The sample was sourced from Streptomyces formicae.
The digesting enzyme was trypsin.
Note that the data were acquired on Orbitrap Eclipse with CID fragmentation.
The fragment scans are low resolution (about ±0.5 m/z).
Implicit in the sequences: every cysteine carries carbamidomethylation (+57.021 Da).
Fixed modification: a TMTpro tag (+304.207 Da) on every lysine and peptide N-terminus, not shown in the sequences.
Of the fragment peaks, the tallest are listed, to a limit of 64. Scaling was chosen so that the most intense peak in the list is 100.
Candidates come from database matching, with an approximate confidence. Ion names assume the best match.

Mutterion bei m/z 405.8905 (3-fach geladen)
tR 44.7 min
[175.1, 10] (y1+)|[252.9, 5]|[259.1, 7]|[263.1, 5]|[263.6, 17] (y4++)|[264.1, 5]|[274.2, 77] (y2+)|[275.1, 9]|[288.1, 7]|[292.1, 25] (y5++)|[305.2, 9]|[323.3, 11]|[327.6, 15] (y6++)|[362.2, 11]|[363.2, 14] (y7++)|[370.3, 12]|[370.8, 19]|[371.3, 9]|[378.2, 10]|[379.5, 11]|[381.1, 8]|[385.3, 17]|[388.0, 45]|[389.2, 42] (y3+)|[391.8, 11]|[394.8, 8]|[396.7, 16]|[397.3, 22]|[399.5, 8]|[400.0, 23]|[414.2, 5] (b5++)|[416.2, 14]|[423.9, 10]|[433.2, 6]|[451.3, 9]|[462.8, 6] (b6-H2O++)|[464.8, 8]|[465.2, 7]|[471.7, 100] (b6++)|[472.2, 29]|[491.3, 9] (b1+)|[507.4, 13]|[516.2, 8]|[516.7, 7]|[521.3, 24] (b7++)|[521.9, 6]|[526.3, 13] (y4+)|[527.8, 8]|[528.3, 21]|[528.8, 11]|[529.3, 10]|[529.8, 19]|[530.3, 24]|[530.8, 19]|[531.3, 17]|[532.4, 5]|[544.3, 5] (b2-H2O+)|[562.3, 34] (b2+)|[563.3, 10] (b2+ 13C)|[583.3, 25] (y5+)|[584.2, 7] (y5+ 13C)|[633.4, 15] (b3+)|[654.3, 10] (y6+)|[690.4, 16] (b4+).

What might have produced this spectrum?
* WAAGHDVR	0.99

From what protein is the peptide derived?
DNA polymerase IV (dinB, A0A291Q3Q2), residues 394 to 401.

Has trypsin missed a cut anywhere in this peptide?
Zero.